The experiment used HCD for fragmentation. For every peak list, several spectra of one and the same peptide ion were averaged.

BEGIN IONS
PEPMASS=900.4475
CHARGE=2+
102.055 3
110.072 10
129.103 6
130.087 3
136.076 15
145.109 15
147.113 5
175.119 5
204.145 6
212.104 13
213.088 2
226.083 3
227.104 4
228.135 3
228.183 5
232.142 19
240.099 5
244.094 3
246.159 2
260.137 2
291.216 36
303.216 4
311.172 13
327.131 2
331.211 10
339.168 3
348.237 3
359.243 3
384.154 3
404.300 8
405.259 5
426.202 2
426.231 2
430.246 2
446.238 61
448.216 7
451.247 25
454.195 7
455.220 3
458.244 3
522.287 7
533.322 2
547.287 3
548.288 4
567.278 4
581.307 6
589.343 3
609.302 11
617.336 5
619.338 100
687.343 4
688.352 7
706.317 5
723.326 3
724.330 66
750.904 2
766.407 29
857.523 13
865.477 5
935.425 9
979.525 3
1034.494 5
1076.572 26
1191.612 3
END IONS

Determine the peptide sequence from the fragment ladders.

The neutral mass is 1798.880 Da for the 2+ precursor at m/z 900.4475.

y ions, from the C-terminus, starting at water plus a proton (19.018):
y1 291.216: +272.198 = K(+144.10)
y 451.247: +160.031 = possibly C + G
y 522.287: +71.040 = A
y 619.338: +97.051 = P
y 766.407: +147.069 = F
y 865.477: +99.070 = V
y 979.525: +114.048 = N
y 1076.572: +97.047 = P
What is left from the last y ion to MH+: 723.32 = an unassigned stretch

b series, reading in from the N-terminus, initial value a proton (1.007):
b1 232.142: +231.135 = S with the terminal +144.10
b2 331.211: +99.069 = V
b3 446.238: +115.027 = D
b4 609.302: +163.064 = Y
b5 724.330: +115.028 = D
b7 935.425: +211.095 = possibly N + P
b8 1034.494: +99.069 = V

These singly charged ions give only part of the sequence: [iTRAQ4plex]-SVDYDPNVFPA(160.031 Da)K[iTRAQ4plex].

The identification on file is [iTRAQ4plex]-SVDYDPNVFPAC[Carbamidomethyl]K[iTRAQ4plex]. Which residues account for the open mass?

- C[Carbamidomethyl]: calculated 160.031, observed 160.031
Whole peptide: calculated 1798.880 Da, measured 1798.880.

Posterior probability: 99%
Annotation:
291.216 y1 +K[iTRAQ4plex]
451.247 y2 +C[Carbamidomethyl]
522.287 y3 +A
619.338 y4 +P
766.407 y5 +F
865.477 y6 +V
979.525 y7 +N
1076.572 y8 +P
232.142 b1 +[iTRAQ4plex]-S
331.211 b2 +V
446.238 b3 +D
609.302 b4 +Y
724.330 b5 +D
935.425 b7 +PN
1034.494 b8 +V
706.317 b5-H2O
204.145 a1
303.216 a2
581.307 a4
212.104 internal PN
213.088 internal DP
311.172 internal PNV
327.131 internal DPN
426.202 internal DPNV
458.244 internal PNVF
136.076 Imm-Y
145.109 cleaved tag